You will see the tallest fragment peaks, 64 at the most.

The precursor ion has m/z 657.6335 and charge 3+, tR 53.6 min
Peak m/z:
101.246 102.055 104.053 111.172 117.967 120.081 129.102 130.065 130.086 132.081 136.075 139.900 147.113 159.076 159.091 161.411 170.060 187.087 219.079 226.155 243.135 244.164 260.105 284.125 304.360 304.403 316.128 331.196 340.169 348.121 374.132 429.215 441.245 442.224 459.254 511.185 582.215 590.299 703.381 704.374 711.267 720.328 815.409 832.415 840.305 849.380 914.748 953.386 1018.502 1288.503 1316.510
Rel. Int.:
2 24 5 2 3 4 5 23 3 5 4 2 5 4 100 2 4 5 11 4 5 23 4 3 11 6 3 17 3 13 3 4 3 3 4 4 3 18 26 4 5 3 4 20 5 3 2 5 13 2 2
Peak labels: 147.113 [y1 +K]; 244.164 [y2 +P]; 331.196 [y3 +S]; 459.254 [y4 +Q]; 590.299 [y5 +M]; 703.381 [y6 +L]; 832.415 [y7 +E]; 1018.502 [y8 +W]; 219.079 [b2 +M(ox)A]; 348.121 [b3 +E]; 511.185 [b4 +Y]; 582.215 [b5 +A]; 711.267 [b6 +E]; 840.305 [b7 +E]; 953.386 [b8 +L]; 129.102 [y1-H2O]; 130.086 [y1-NH3]; 226.155 [y2-H2O]; 441.245 [y4-H2O]; 442.224 [y4-NH3]; 284.125 [b3-CH4SO]; 243.135 [internal EL]; 260.105 [internal MQ]; 316.128 [internal WE]; 429.215 [internal ELW]; 102.055 [imm. E]; 104.053 [imm. M]; 136.075 [imm. Y]; 159.091 [imm. W]
Candidates:
  M(ox)AEYAEELWELMQSPK 99%
Monoisotopic mass: 1969.8802 Da; Precursor mass error: -0.8 ppm; Share of listed intensity explained: 77%; Bonds covered: 14 of 15; Observed mass: 1969.879 Da; Order not shown by the fragments: M1-A2

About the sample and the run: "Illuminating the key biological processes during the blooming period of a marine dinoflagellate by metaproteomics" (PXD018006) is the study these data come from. The biological source of the sample is Prorocentrum donghaiense. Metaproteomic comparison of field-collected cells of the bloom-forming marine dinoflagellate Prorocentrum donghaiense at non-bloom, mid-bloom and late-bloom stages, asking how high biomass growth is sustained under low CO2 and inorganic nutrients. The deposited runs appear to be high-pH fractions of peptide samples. Sample conditions: material: cells (field phytoplankton); setting: coastal sea, dinoflagellate bloom area; extract: tryptic peptides, high-pH reversed-phase fraction. Peptides were generated by digestion with trypsin. Data were collected with HCD fragmentation on Q Exactive HF.